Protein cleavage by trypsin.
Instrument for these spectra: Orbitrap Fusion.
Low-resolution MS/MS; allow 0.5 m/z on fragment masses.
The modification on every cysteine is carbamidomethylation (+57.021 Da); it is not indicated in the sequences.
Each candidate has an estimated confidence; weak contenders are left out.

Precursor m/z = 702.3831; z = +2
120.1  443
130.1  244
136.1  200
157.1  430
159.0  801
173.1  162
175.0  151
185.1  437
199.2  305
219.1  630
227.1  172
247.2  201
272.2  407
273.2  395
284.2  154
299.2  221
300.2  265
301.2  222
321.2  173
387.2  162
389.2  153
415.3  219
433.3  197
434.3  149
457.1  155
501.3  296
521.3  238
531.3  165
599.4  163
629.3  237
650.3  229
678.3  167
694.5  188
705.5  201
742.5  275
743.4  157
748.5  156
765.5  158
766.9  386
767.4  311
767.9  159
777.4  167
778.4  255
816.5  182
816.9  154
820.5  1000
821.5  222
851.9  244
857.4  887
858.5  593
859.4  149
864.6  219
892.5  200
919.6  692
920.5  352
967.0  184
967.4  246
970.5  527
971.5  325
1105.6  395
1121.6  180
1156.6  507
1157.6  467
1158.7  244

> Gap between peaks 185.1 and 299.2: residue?
The gap equals 114.1 and corresponds to asparagine (N), which has a residue mass of 114.0.

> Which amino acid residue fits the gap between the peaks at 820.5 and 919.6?
Peak-to-peak difference 99.1; matches valine (V), residue mass 99.1.

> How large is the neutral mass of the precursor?
1402.752 Da, from (m/z − 1.00728) × 2.

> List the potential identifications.
1. ALNWVDAITVSSK, probability 0.99

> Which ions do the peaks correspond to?
  130.1 y1-NH3
  157.1 a2
  159.0 imm(W)
  185.1 b2
  299.2 b3
  321.2 y3
  521.3 y5
  705.5 y7
  820.5 y8
  821.5 y8 isotope
  919.6 y9
  920.5 y9 isotope
  967.4 b9-NH3
  1105.6 y10

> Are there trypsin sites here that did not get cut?
No site was missed.

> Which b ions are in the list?
b2 and b3.

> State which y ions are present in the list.
y3, y5, y7, y8, y9 and y10.